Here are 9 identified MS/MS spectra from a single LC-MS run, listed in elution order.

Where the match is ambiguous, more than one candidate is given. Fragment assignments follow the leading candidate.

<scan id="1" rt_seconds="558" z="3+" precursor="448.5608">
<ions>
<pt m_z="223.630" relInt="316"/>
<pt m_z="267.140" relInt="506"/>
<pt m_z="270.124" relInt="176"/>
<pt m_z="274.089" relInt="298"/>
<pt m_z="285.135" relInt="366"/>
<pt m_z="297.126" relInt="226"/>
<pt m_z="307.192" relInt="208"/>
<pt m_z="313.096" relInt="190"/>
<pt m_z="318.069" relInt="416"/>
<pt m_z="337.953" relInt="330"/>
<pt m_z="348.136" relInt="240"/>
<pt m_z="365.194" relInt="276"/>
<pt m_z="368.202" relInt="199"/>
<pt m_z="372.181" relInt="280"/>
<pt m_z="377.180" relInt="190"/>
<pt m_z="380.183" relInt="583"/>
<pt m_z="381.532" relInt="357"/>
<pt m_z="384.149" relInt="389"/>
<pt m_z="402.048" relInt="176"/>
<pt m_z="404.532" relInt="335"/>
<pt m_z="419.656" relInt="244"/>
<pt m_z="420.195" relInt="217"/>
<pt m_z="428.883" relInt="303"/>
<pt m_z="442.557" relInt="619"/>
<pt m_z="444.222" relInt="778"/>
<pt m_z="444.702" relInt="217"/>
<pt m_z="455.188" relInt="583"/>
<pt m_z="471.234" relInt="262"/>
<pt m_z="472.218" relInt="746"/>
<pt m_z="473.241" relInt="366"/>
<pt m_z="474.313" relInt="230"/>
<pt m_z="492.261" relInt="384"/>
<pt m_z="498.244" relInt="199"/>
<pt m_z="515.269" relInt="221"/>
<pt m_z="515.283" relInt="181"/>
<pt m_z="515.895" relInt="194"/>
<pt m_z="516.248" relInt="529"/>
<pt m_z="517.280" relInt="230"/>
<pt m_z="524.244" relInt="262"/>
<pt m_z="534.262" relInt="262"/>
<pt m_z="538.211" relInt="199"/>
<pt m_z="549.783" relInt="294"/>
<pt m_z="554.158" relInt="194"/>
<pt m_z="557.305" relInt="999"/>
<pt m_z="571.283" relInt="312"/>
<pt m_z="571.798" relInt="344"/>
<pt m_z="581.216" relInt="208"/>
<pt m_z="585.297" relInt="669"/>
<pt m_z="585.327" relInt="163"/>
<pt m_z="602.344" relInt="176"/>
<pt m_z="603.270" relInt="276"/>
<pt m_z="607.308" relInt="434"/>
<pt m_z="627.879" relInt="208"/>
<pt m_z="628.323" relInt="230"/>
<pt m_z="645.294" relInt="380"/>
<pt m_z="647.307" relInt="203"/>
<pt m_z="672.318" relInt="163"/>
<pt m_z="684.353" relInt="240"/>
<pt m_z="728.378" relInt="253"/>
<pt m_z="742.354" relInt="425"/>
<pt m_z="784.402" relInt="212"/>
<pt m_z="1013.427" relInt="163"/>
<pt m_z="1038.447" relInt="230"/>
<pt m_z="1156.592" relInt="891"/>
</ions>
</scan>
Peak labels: 223.630 is y3++ +DRR, 267.140 is y4++ +S, 472.218 is b4, 585.297 is b5 +I, 515.269 is y4-H2O, 516.248 is y4-NH3, 645.294 is y5-NH3, 742.354 is y6-NH3, 455.188 is b4-NH3, 444.222 is a4, 557.305 is a5, 442.557 is precursor-H2O+++
Best candidate: ADREIPESDRR
Reliability: 90%
Cleavages seen: 4 of 10

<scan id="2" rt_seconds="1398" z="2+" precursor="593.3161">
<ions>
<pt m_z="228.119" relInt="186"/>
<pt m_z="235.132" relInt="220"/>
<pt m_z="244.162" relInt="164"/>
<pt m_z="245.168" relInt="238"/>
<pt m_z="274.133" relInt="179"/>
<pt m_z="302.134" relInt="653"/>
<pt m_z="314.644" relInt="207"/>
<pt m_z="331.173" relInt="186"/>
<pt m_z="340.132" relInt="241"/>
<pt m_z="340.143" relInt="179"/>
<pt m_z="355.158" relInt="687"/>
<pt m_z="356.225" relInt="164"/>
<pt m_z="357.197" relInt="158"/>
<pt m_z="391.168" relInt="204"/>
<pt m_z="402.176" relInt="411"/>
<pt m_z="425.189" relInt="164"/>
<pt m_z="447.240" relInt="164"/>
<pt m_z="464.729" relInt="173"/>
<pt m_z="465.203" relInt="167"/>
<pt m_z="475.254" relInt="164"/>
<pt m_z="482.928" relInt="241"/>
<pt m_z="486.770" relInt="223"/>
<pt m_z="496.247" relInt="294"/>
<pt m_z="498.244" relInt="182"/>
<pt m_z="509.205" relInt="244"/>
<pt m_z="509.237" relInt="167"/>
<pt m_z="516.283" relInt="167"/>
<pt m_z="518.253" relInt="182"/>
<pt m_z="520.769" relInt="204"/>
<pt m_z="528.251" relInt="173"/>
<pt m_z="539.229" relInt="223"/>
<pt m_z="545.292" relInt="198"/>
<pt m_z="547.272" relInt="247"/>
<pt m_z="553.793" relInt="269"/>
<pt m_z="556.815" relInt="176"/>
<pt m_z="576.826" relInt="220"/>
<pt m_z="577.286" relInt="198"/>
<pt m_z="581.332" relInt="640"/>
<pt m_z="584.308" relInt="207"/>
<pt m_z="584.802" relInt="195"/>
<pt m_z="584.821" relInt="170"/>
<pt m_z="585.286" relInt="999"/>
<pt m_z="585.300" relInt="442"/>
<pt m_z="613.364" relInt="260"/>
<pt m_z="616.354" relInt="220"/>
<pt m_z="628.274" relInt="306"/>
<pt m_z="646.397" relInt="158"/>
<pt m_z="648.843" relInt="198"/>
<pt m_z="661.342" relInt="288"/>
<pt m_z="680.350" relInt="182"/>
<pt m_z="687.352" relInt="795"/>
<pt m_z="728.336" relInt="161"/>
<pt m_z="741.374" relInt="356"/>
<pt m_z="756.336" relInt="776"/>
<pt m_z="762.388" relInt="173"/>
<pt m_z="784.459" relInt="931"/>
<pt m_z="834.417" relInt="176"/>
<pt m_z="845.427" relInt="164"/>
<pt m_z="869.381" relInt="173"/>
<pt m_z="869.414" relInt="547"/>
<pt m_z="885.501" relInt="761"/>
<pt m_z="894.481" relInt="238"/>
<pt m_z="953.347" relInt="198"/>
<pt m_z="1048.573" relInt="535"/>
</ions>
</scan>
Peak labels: 784.459 is y7, 885.501 is y8 +T, 1048.573 is y9 +Y, 402.176 is b3 +HYT, 628.274 is b5 +PE, 314.644 is b5++, 756.336 is b6 +Q, 869.414 is b7 +L, 516.283 is y9-NH3++, 728.336 is a6, 584.308 is precursor-H2O++, 584.802 is precursor-NH3++, 581.332 is internal-PEQLI
Best candidate: HYTPEQLIGK
Reliability: 99%
Cleavages seen: 6 of 9

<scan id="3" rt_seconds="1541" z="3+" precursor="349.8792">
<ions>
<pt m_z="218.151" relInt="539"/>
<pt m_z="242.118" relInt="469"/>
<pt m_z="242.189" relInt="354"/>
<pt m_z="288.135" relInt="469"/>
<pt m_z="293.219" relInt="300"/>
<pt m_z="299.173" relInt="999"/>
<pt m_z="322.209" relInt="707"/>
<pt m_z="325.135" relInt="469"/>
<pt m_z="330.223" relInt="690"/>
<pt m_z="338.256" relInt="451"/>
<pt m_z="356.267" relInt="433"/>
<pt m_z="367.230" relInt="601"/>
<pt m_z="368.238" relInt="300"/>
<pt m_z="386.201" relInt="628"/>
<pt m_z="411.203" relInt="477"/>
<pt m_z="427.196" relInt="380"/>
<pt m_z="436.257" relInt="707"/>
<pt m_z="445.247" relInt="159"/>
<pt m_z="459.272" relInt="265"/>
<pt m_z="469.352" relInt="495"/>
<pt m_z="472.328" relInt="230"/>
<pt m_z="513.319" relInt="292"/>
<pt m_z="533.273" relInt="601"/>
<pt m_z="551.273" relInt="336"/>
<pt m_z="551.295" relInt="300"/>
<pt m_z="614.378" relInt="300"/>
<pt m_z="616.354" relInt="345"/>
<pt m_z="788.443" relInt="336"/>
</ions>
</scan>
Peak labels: 218.151 is y2 +AK, 436.257 is y4 +AF, 551.273 is y5 +D, 242.189 is b2 +LK, 533.273 is y5-H2O, 788.443 is y8-H2O, 367.230 is b4-NH3
Best candidate: LKAAIDAFAK
Reliability: 90%
Cleavages seen: 4 of 9

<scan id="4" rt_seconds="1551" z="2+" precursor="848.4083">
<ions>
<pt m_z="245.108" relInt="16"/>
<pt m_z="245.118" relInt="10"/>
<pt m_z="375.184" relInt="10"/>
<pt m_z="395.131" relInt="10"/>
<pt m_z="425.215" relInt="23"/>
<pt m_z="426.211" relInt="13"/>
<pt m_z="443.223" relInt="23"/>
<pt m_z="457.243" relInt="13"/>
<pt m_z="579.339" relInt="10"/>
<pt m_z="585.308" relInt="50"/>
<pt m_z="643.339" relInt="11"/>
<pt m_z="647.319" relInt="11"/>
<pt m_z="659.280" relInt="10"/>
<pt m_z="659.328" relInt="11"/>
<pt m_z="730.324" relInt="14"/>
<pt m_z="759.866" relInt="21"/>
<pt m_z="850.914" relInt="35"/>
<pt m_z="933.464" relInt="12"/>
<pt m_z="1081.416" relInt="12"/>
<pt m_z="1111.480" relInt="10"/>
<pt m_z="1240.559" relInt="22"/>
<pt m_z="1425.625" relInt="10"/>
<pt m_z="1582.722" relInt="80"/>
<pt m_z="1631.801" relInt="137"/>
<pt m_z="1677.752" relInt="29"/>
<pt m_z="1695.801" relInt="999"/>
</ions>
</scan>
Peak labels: 425.215 is y3 +YSR, 1582.722 is y15, 457.243 is b4, 585.308 is b5 +Q, 1695.801 is precursor
Best candidate: IPM[Oxidation]VQGGGASDEIYSR
Reliability: 90%
Cleavages seen: 4 of 15

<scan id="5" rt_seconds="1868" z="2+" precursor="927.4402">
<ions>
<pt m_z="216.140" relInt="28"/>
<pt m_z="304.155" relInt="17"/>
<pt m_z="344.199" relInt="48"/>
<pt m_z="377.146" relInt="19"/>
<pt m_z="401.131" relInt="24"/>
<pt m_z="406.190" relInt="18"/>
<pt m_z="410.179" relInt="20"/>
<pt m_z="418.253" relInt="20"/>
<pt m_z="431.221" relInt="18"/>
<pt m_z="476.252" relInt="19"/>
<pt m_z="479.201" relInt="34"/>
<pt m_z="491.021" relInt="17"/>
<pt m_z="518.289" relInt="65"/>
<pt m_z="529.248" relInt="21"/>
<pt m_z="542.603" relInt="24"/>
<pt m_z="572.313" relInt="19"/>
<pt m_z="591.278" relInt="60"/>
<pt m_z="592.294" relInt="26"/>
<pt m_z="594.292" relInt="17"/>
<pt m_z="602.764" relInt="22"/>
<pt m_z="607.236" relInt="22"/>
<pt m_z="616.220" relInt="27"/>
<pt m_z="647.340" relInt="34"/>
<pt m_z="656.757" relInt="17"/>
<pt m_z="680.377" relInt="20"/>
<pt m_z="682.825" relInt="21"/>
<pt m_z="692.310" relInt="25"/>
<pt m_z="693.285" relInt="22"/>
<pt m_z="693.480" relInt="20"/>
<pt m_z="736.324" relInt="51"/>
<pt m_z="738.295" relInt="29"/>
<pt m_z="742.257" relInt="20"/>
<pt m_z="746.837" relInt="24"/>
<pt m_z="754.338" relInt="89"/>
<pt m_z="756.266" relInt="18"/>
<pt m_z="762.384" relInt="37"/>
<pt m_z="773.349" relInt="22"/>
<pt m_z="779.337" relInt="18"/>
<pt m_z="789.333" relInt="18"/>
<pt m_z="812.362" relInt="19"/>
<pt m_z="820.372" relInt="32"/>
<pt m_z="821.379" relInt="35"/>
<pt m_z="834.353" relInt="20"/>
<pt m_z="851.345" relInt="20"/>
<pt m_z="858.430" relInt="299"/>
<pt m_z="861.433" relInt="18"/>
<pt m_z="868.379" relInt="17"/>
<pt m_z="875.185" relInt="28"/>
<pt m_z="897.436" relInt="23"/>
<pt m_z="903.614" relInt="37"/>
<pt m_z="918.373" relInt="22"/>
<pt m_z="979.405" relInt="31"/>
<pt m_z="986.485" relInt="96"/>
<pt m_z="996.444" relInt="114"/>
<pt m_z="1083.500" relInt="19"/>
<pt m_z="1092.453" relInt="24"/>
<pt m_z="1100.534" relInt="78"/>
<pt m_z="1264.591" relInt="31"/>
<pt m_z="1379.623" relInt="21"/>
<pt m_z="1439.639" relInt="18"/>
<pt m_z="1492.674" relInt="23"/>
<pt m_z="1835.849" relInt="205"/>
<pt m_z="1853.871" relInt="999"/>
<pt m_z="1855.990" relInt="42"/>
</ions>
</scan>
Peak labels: 518.289 is y4, 647.340 is y5 +E, 858.430 is y7 +PN, 986.485 is y8 +Q, 1100.534 is y9 +N, 1492.674 is y12 +NDY, 746.837 is y12++, 820.372 is y13++ +F, 476.252 is b4, 591.278 is b5 +D, 754.338 is b6 +Y, 868.379 is b7 +N, 996.444 is b8 +Q, 1083.500 is y9-NH3, 344.199 is b3-H2O, 736.324 is b6-H2O, 851.345 is b7-NH3, 979.405 is b8-NH3, 1853.871 is precursor, 377.146 is internal-FND
Best candidate: ITFNDYNQPNETLER
Reliability: 99%
Cleavages seen: 9 of 14

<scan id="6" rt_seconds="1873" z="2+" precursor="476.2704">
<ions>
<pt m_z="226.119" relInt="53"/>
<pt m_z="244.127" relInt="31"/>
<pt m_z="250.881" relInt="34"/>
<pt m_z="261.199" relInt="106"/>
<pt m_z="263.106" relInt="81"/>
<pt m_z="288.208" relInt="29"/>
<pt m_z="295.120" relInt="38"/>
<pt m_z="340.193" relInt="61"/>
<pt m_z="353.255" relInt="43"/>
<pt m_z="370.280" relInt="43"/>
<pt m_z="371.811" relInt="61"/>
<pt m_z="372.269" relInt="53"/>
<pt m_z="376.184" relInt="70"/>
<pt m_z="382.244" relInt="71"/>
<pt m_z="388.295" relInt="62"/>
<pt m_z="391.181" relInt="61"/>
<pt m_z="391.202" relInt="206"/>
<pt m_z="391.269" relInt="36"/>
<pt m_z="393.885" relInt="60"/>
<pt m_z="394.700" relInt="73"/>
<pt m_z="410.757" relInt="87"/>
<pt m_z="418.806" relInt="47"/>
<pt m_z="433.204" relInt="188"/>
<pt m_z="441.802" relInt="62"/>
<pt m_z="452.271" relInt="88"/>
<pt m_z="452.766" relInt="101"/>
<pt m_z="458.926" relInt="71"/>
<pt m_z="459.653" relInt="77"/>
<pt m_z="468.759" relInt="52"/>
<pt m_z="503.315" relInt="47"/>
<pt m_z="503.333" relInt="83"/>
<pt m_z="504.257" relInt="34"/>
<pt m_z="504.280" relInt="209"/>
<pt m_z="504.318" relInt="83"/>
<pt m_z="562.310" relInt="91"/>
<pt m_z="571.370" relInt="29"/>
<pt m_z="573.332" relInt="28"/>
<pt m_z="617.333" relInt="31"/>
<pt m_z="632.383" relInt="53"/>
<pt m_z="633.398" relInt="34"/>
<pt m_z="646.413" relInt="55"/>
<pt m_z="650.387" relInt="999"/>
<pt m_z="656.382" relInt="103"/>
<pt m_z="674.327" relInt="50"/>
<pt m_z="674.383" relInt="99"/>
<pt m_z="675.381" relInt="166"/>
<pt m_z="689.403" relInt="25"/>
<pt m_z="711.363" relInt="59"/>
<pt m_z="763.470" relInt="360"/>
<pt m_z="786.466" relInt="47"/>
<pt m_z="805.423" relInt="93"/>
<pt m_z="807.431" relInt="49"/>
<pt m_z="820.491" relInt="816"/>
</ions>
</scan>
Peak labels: 388.295 is y3 +KIK, 503.315 is y4 +D, 650.387 is y5 +F, 763.470 is y6 +I, 382.244 is y6++, 820.491 is y7 +G, 410.757 is y7++, 805.423 is b7, 370.280 is y3-H2O, 632.383 is y5-H2O, 674.327 is b6-H2O, 394.700 is b7-NH3++, 244.127 is internal-DK, 376.184 is internal-IFD, 433.204 is internal-GIFD, 504.280 is internal-IFDK
Best candidate: MGIFDKIK
Reliability: 99%
Cleavages seen: 6 of 7

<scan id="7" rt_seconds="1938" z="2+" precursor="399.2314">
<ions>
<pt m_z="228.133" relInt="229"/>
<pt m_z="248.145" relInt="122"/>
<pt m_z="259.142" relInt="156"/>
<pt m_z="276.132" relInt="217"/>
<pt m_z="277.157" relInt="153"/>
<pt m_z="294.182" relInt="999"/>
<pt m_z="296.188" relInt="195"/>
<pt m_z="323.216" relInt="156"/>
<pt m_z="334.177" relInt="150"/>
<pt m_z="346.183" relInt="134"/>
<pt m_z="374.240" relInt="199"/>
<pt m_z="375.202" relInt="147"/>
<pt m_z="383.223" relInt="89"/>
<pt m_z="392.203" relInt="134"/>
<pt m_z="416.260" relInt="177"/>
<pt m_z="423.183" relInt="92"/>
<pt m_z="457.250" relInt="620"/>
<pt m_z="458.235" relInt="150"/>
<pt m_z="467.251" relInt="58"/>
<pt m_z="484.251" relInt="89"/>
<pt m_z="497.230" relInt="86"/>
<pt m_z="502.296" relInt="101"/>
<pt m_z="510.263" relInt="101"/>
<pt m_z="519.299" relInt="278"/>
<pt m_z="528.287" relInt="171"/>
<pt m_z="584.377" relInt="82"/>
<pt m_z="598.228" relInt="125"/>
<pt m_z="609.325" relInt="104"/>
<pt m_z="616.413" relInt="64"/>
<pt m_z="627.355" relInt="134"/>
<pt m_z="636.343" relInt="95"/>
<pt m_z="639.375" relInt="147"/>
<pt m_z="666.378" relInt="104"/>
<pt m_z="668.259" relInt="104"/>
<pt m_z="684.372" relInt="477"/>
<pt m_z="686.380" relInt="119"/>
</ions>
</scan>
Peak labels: 294.182 is y2 +KF, 457.250 is y3 +Y, 528.287 is y4 +A, 627.355 is y5 +V, 684.372 is y6 +G, 277.157 is y2-NH3, 334.177 is y6-NH3++, 323.216 is b4-H2O
Best candidate: LGVAYKF
Reliability: 99%
Cleavages seen: 5 of 6

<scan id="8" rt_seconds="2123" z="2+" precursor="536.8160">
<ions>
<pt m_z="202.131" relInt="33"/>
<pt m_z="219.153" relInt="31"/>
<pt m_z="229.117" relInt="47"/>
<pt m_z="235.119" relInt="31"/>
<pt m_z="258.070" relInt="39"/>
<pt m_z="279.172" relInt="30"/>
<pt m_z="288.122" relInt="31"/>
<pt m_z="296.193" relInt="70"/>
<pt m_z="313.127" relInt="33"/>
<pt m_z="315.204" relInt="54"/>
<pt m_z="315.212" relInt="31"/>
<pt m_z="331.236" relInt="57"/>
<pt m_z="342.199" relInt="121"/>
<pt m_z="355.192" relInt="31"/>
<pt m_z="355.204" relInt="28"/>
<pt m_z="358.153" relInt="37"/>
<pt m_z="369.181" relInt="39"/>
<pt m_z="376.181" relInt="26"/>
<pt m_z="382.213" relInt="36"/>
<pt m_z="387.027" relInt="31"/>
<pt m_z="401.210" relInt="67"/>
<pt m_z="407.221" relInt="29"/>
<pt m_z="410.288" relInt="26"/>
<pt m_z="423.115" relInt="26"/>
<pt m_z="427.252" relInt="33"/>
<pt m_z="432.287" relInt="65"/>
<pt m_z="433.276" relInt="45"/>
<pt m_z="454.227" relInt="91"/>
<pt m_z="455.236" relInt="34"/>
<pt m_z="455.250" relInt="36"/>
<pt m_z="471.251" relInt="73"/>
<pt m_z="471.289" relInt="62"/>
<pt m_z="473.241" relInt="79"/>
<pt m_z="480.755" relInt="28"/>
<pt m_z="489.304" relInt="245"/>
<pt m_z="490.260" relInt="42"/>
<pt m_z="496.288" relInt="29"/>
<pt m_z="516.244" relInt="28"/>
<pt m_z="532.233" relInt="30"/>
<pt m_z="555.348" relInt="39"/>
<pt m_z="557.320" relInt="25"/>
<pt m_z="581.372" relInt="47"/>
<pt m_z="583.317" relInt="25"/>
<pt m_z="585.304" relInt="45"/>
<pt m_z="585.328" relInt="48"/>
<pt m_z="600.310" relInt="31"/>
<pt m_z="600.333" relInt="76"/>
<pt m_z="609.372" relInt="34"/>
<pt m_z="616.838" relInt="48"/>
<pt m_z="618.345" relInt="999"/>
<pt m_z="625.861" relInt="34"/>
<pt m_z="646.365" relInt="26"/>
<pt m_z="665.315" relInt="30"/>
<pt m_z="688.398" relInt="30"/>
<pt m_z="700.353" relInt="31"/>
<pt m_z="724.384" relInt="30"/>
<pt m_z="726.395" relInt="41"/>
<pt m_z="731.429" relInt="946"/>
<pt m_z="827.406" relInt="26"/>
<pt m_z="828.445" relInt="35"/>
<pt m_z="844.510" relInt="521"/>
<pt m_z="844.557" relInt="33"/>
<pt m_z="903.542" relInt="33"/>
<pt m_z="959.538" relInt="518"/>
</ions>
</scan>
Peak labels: 331.236 is y3 +LAK, 432.287 is y4 +T, 489.304 is y5 +G, 618.345 is y6 +E, 731.429 is y7 +I, 844.510 is y8 +I, 959.538 is y9 +D, 229.117 is b2 +ID, 342.199 is b3 +I, 471.289 is y5-H2O, 600.333 is y6-H2O, 724.384 is b7-H2O
Best candidate: IDIIEGTLAK
Reliability: 99%
Cleavages seen: 7 of 9

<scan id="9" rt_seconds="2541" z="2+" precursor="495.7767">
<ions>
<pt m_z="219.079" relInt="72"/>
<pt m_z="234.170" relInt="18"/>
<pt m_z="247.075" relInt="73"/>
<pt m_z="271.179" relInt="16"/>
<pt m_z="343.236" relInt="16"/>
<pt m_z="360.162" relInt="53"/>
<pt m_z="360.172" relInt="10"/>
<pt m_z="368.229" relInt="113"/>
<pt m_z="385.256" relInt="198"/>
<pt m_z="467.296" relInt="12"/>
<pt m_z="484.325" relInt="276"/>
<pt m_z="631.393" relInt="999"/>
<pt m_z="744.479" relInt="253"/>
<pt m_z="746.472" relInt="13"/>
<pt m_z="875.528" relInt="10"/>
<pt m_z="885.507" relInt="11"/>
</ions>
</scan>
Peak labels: 385.256 is y3 +PLR, 484.325 is y4 +V, 631.393 is y5 +F, 744.479 is y6 +I, 875.528 is y7 +M, 247.075 is b2 +DM, 360.162 is b3 +I, 271.179 is y2-NH3, 368.229 is y3-NH3, 467.296 is y4-NH3, 219.079 is a2
Best candidate: DMIFVPLR
Reliability: 99%
Cleavages seen: 5 of 7

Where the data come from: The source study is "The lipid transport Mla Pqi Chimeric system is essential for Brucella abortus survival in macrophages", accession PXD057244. Sample source (organism): Brucella abortus. Conditions of this sample: material: cell lysate; extract: Strep-tag affinity pull-down of MpcA (MagStrep XT beads). Protein cleavage by trypsin. Instrument = timsTOF Pro.